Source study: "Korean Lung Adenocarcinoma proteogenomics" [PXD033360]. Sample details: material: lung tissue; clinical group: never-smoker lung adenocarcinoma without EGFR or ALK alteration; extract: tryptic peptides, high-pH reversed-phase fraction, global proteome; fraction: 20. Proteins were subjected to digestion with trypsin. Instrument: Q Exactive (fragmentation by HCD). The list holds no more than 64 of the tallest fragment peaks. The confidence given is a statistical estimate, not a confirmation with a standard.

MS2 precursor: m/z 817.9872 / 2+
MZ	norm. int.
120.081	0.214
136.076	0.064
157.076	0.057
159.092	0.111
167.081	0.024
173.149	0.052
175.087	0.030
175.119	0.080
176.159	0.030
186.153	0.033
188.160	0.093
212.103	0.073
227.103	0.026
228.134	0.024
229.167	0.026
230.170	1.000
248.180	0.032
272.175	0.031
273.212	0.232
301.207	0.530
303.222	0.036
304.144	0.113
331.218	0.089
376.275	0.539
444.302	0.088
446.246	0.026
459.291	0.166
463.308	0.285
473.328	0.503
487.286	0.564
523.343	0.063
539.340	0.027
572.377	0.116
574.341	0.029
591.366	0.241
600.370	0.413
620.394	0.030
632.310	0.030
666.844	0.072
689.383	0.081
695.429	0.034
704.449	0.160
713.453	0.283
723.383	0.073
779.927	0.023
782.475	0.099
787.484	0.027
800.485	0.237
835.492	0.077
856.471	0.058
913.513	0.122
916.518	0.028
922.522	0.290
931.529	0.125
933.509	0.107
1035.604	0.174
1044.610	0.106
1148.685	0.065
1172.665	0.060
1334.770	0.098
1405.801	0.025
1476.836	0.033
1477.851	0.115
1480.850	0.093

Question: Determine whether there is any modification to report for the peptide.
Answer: Yes. Modification(s): a TMT 6/10/11-plex tag on the N-terminus and a TMT 6/10/11-plex tag on K10.

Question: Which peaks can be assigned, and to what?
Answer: 376.275 is y1, 463.308 is y2, 591.366 is y3, 704.449 is y4, 835.492 is y5, 922.522 is y6, 1035.604 is y7, 1148.685 is y8, 1334.770 is y9, 301.207 is b1, 487.286 is b2, 600.370 is b3, 713.453 is b4, 800.485 is b5, 931.529 is b6, 1044.610 is b7, 1172.665 is b8, 574.341 is y3-NH3, 782.475 is b5-H2O, 913.513 is b6-H2O, 273.212 is a1, 459.291 is a2, 572.377 is a3, 159.092 is immonium W, 230.170 is whole tag

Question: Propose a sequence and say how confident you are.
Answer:
1. (tmt)-AWLLSMIQSK(tmt) | 0.99

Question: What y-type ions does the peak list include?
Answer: y1, y2, y3, y4, y5, y6, y7, y8 and y9.

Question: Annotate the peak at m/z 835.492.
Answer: That's y5 at m/z 835.492, in other words the last 5 residues (MIQSK), charge 1+.

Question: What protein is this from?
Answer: Nuclear RNA export factor 1 (NXF1, Q9UBU9), residues 133 to 142.